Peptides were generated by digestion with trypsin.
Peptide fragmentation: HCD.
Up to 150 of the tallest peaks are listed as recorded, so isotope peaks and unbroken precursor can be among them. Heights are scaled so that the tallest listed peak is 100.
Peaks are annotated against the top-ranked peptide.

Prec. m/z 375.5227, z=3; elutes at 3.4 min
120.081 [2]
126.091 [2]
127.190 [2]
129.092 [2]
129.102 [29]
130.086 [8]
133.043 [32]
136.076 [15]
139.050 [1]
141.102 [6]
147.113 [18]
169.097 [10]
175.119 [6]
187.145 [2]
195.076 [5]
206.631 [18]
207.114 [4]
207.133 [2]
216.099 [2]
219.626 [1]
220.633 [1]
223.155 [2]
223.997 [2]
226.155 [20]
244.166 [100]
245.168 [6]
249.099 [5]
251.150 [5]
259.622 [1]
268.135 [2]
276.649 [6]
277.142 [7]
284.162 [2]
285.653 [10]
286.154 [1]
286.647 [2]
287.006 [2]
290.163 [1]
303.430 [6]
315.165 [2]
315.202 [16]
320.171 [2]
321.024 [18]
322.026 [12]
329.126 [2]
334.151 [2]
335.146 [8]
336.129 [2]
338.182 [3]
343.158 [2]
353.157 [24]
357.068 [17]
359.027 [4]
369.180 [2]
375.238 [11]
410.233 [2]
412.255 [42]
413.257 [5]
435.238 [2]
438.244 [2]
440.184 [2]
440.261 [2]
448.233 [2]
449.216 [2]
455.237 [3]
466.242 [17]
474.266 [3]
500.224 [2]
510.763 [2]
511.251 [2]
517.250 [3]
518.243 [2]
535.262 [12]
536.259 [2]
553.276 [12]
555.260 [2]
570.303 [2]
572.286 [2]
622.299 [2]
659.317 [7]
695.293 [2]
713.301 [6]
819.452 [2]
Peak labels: [(147.113, "y1 +K"), (244.166, "y2 +P"), (315.202, "y3 +A"), (412.255, "y4 +P"), (206.631, "y4++"), (572.286, "y5 +C[Carbamidomethyl]"), (286.647, "y5++"), (659.317, "y6 +S"), (455.237, "y8++ +HI"), (216.099, "b2 +SQ"), (353.157, "b3 +H"), (466.242, "b4 +I"), (553.276, "b5 +S"), (277.142, "b5++"), (713.301, "b6 +C[Carbamidomethyl]"), (129.102, "y1-H2O"), (130.086, "y1-NH3"), (226.155, "y2-H2O"), (555.260, "y5-NH3"), (335.146, "b3-H2O"), (336.129, "b3-NH3"), (448.233, "b4-H2O"), (449.216, "b4-NH3"), (535.262, "b5-H2O"), (268.135, "b5-H2O++"), (695.293, "b6-H2O"), (438.244, "a4"), (141.102, "internal PA-CO"), (169.097, "internal PA"), (223.155, "internal HI-CO"), (251.150, "internal HI"), (320.171, "internal HIS-H2O"), (329.126, "internal C[Carbamidomethyl]PA"), (338.182, "internal HIS"), (133.043, "immonium C(cam)"), (207.133, "y4++ iso1"), (245.168, "y2 iso1"), (413.257, "y4 iso1")]
Potential peptides: {"SQHISC[Carbamidomethyl]PAPK": "confident"}
Modifications: carbamidomethylation on C6 | Mass error: +1.6 ppm | Cleavages seen: 8 of 9 | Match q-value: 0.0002 | Neutral mass: 1123.546 Da | Order taken from the database: S1-Q2